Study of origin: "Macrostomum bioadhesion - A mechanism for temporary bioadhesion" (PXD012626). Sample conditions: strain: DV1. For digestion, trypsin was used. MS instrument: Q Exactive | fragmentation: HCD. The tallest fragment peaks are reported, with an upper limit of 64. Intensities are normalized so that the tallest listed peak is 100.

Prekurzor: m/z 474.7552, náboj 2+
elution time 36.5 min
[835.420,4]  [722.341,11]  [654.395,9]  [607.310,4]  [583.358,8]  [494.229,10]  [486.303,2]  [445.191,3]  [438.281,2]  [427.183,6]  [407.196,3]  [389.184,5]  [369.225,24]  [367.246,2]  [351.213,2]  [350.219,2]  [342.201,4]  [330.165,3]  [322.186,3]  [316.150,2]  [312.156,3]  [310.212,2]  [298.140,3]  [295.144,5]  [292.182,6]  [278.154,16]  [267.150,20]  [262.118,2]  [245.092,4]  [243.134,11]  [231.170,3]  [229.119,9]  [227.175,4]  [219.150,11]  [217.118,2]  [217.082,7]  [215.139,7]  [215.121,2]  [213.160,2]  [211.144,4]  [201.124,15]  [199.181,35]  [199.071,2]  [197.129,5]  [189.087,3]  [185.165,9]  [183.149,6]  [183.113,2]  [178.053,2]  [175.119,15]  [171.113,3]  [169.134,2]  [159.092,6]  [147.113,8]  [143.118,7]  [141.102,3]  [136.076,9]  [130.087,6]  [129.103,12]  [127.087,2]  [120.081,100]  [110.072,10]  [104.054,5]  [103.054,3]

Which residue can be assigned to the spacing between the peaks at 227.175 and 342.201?
A difference of 115.026 is observed; it matches aspartate (D), residue mass 115.027.

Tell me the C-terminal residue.
Lysine (K).

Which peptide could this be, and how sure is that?
  LLDISEMK (secure)

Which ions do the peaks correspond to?
147.11	y1 +K
278.15	y2 +M
407.20	y3 +E
494.23	y4 +S
607.31	y5 +I
722.34	y6 +D
835.42	y7 +L
227.18	b2 +LL
342.20	b3 +D
129.10	y1-18
130.09	y1-17
389.18	y3-18
199.18	a2
298.14	int. DIS-18
312.16	int. ISE-18
316.15	int. DIS
330.17	int. ISE
445.19	int. DISE
104.05	Imm-M